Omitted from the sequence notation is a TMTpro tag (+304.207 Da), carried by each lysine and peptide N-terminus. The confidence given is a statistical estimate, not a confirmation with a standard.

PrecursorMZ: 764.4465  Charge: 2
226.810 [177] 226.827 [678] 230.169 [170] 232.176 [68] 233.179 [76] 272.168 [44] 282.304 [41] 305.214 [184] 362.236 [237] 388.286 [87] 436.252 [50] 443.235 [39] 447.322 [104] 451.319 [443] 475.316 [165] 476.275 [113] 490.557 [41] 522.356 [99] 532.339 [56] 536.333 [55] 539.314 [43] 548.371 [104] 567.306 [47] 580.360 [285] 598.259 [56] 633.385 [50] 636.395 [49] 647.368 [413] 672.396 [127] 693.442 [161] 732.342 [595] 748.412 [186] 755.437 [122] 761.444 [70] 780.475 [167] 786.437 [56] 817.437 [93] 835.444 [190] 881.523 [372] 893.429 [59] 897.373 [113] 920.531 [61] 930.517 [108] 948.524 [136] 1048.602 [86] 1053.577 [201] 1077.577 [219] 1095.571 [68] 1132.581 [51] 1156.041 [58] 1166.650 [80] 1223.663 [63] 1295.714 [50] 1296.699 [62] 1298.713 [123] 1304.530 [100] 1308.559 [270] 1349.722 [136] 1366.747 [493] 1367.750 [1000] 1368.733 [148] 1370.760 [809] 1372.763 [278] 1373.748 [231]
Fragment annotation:
451.319,y1 +K
580.360,y2 +E
693.442,y3 +I
780.475,y4 +S
881.523,y5 +T
1053.577,y7 +GD
1166.650,y8 +I
362.236,b1 +G
475.316,b2 +I
532.339,b3 +G
647.368,b4 +D
748.412,b5 +T
835.444,b6 +S
948.524,b7 +I
1077.577,b8 +E
817.437,b6-H2O
930.517,b7-H2O
447.322,a2
920.531,a7
755.437,precursor-H2O(2+)
305.214,cleaved tag
Hits: {"GIGDTSIEK": "secure"}
Theoretical neutral mass: 1526.8801 Da | Precursor error: -1.1 ppm | Cleavages seen: 8 of 8 | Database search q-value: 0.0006 | Taxon: Bdellovibrio bacteriovorus | Precursor neutral mass: 1526.878 Da

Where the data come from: This one is from Bdellovibrio bacteriovorus HD100. Recorded for this sample: strain: HD100 and K-12 MG1655; material: cell pellet; genotype: wild type; medium: Ca/HEPES buffer. Proteolytic enzyme: trypsin. Instrument used: Orbitrap Fusion Lumos.